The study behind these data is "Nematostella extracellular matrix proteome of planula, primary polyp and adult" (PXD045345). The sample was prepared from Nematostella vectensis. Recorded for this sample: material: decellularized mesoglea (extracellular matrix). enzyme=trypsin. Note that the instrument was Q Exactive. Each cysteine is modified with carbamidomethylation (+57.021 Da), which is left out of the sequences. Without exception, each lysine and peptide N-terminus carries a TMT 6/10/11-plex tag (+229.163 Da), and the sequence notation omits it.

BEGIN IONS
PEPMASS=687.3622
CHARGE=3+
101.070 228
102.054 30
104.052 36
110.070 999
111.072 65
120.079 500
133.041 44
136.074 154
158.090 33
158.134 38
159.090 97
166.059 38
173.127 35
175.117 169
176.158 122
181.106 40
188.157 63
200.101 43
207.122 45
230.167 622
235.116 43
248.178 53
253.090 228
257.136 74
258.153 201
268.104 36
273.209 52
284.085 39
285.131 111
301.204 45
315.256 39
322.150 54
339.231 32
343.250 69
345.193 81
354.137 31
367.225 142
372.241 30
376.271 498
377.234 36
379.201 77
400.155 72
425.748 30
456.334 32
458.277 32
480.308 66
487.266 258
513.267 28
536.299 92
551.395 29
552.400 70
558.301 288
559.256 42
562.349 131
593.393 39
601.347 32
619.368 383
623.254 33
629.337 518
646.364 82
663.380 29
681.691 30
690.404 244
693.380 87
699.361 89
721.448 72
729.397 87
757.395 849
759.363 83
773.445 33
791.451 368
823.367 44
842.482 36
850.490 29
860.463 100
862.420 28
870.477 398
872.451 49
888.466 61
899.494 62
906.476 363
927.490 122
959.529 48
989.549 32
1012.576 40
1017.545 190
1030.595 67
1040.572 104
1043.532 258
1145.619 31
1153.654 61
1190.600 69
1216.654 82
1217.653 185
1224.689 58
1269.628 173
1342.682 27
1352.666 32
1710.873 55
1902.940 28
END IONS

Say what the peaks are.
101.070,immonium Q
110.070,immonium H
111.072,immonium H M+1
120.079,immonium F
159.090,immonium W
200.101,AQ internal
230.167,intact tag
253.090,HD internal
257.136,FH-CO internal
273.209,a1
285.131,FH internal
301.204,b1
354.137,HDT internal
372.241,b2
376.271,y1
400.155,FHD internal
487.266,b3
513.267,y7-H2O++
558.301,b4
562.349,y2
601.347,a5
619.368,y3
629.337,b5
681.691,parent-NH3+++
690.404,y4
729.397,a6
757.395,b6
773.445,y5-H2O
791.451,y5
842.482,a7
870.477,b7
888.466,y6-H2O
906.476,y6
989.549,a8
1017.545,b8
1043.532,y7
1190.600,y8
1269.628,b10
1352.666,b11-H2O

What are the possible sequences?
AADAAQIFHDTAGWK 0.90